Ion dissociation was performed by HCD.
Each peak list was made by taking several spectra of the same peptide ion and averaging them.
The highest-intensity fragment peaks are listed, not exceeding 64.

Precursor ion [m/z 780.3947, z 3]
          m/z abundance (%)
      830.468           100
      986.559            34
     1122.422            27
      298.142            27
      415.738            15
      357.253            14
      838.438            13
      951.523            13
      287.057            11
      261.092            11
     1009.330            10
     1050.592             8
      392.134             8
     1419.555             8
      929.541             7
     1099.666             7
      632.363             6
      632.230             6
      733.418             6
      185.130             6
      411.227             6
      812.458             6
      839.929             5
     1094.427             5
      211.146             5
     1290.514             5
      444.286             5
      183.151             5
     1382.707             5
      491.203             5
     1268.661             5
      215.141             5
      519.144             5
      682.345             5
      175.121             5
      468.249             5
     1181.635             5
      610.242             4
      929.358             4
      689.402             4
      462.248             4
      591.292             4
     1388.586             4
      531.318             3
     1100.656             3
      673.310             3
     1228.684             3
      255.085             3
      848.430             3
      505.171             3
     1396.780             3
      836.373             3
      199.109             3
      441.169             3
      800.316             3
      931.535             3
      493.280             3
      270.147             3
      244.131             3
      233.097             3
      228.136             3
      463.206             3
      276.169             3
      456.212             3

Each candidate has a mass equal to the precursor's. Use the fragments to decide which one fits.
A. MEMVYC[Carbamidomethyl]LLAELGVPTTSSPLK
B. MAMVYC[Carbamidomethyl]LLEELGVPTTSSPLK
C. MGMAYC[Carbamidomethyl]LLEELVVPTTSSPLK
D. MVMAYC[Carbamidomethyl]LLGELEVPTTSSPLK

A, MEMVYC[Carbamidomethyl]LLAELGVPTTSSPLK. b and y ions matched to peaks: 13 for A, 11 for B, 8 for C and 8 for D.

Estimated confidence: 0.99
Marked peaks:
830.47,y8
986.56,y10
415.74,y8++
357.25,y3
261.09,b2
392.13,b3
929.54,y9
632.36,y6
733.42,y7
185.13,internal-LA
812.46,y8-H2O
211.15,internal-PL
444.29,y4
183.15,internal-PL-CO
491.20,b4
531.32,y5
1228.68,y12
199.11,internal-PT
233.10,a2
463.21,a4